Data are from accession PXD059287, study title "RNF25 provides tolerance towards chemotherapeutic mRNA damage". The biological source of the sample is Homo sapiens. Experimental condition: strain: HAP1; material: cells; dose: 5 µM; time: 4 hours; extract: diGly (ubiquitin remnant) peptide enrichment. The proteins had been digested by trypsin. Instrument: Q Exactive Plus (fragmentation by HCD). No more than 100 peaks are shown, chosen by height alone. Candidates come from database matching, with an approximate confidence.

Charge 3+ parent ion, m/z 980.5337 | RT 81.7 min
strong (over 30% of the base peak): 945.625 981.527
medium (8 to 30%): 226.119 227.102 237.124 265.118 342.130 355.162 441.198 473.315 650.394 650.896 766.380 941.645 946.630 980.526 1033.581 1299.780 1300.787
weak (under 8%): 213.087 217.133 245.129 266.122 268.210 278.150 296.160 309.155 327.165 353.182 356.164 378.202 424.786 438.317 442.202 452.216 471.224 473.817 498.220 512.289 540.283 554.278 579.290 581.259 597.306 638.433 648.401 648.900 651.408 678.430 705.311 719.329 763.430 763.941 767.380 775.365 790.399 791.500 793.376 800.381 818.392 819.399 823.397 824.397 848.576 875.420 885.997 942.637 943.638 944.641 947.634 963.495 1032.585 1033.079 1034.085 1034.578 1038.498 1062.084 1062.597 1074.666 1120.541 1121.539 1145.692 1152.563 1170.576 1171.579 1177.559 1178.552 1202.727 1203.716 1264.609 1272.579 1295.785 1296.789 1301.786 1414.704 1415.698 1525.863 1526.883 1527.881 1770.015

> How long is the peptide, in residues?
28 residues long.

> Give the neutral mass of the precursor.
2938.579 Da, where the mass equals 3 times (m/z − 1.00728).

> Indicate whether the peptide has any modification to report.
Yes, the peptide bears a heavy SILAC label on K28.

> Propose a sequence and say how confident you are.
TYLPDEVGPPTPFPEPGAEPPLTVGLLK(+8.01)
Certainty: very likely, 90%
Other contenders: n/a

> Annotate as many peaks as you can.
213.087 internal PD | 217.133 internal PF-CO | 226.119 internal PGA | 227.102 internal PE | 237.124 a2 | 245.129 internal PF | 265.118 b2 | 266.122 b2 M+1 | 268.210 y2 | 278.150 internal PPT-H2O | 296.160 internal PPT | 342.130 internal PDE | 353.182 internal GPPT | 355.162 internal EPGA | 356.164 internal EPGA M+1 | 378.202 b3 | 424.786 y8^2+ | 438.317 y4 | 441.198 internal PDEV | 442.202 internal PDEV M+1 | 452.216 internal PEPGA | 471.224 internal PFPE | 473.315 y9^2+ | 473.817 y9^2+ M+1 | 498.220 internal PDEVG | 540.283 internal PPTPF | 581.259 internal PEPGAE | 638.433 y6 | 650.394 y13^2+ | 650.896 y13^2+ M+1 | 719.329 b6 | 763.430 y15^2+ | 790.399 a7 | 800.381 b7-H2O | 818.392 b7 | 819.399 b7 M+1 | 848.576 y8 | 875.420 b8 | 945.625 y9 | 946.630 y9 M+1 | 947.634 y9 M+2 | 980.526 p^3+ | 1033.079 y20^2+ | 1033.581 y20^2+ M+1 | 1034.085 y20^2+ M+2 | 1034.578 y20^2+ M+3 | 1074.666 y10 | 1145.692 y11 | 1152.563 b11-H2O | 1170.576 b11 | 1171.579 b11 M+1 | 1202.727 y12 | 1299.780 y13 | 1300.787 y13 M+1 | 1301.786 y13 M+2 | 1414.704 b13 | 1415.698 b13 M+1 | 1525.863 y15 | 1770.015 y17

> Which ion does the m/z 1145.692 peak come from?
m/z 1145.692, ion y11, the last 11 residues (AEPPLTVGLLK), charge 1+.

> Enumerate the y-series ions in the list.
y2, y4, y6, y8, y9, y10, y11, y12, y13, y15, y17 and y20.